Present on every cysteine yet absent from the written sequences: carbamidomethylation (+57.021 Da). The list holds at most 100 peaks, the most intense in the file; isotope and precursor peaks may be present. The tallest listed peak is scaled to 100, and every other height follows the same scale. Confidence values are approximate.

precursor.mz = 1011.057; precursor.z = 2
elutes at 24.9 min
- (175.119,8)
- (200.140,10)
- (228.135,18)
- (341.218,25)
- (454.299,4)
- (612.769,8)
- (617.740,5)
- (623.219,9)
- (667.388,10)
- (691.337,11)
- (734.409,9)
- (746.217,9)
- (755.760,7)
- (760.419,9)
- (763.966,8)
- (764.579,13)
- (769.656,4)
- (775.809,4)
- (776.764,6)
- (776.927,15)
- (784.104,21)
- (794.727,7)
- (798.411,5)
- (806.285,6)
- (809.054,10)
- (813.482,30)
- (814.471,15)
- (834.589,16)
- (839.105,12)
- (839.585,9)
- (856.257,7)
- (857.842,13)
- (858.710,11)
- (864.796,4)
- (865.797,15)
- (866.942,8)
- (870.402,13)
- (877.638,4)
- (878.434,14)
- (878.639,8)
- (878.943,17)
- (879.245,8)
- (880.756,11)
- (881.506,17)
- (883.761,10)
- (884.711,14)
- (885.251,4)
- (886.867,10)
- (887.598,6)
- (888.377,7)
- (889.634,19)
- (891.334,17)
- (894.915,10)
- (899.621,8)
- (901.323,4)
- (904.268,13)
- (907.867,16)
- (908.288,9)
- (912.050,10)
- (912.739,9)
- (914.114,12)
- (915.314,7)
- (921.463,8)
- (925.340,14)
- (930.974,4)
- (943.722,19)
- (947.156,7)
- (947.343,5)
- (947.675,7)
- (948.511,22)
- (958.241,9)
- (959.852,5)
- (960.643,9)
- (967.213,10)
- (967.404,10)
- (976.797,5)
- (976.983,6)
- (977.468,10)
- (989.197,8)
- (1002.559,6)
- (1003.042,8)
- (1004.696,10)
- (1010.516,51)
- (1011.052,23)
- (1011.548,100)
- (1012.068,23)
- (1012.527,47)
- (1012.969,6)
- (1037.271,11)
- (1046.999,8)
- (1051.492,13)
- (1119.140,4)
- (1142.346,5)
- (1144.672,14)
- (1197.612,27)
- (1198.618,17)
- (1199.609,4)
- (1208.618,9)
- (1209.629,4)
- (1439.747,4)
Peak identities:
m/z 200.140: a2
m/z 228.135: b2
m/z 341.218: b3
m/z 454.299: b4
m/z 813.482: y7
m/z 1011.052: parent++
m/z 1197.612: y11
m/z 1198.618: y11 isotope
m/z 1208.618: b11
m/z 1209.629: b11 isotope
m/z 1439.747: y13
Top hit: NLLIQNKPGDDPNKIVDK [highly likely, 90%]
Chemical formula: C88H149N25O29 | Calculated mass: 2020.0953 Da | Bonds covered: 6 of 17 | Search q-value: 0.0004 | Source protein: Nuclear pore complex protein Nup214 (NUP214, P35658) | Residues: 66-83 | Taxon: Homo sapiens

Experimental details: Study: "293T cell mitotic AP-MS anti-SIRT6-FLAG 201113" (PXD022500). The specimen is from Homo sapiens. Sample conditions: strain: HEK293T; material: cells; treatment: paclitaxel (mitotic arrest); time: mitosis; medium: DMEM with 10% fetal bovine serum; extract: anti-FLAG immunoprecipitation, in-gel digest. The digest was prepared with trypsin. The mass spectrometer used was Q Exactive HF, with HCD as the fragmentation method.